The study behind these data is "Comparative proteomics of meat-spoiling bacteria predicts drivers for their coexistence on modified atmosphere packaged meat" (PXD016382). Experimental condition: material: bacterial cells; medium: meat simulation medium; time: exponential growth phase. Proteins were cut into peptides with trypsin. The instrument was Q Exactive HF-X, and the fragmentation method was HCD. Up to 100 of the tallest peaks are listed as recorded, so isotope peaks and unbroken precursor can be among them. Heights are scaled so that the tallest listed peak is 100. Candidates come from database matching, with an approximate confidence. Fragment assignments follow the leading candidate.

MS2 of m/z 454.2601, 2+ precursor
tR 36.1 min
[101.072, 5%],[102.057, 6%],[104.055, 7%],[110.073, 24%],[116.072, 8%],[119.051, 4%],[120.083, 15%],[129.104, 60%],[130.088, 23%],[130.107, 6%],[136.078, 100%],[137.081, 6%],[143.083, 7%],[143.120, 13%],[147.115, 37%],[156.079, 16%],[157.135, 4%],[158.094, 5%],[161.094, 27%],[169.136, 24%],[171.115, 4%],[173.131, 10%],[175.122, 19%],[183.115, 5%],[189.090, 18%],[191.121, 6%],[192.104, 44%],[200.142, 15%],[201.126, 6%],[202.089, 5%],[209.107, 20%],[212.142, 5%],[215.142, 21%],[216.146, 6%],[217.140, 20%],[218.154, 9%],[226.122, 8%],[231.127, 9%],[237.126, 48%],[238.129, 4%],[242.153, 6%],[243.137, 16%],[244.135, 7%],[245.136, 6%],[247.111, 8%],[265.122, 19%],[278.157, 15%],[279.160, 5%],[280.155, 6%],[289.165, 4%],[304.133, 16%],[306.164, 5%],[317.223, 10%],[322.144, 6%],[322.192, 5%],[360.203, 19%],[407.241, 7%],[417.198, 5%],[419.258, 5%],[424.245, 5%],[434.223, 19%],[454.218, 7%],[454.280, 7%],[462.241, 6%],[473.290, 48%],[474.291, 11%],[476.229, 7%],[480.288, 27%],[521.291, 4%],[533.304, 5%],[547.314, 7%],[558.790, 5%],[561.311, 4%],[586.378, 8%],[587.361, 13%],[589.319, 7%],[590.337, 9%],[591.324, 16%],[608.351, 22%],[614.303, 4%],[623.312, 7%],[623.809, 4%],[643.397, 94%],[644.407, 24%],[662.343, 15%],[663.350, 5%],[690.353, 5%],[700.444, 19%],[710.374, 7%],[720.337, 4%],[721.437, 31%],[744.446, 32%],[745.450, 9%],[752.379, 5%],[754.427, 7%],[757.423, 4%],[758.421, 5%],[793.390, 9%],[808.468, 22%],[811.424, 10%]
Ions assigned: 136.078 = imm Y, 137.081 = imm Y isotope, 158.094 = y(1)-NH3, 175.122 = y(1), 237.126 = a(2), 238.129 = a(2) isotope, 247.111 = b(2)-H2O, 265.122 = b(2), 289.165 = y(2), 304.133 = b(3)-H2O, 322.144 = b(3), 360.203 = y(3), 473.290 = y(4), 474.291 = y(4) isotope, 586.378 = y(5), 643.397 = y(6), 744.446 = y(7), 745.450 = y(7) isotope
Leading candidate: YTGILANR
Probability: 99%
PTMs: none
Error: +14.7 ppm
Explained intensity: 32%
Bond coverage: 7 of 7
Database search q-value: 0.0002
Neutral mass: 906.506 Da
Stretches of unproven order: none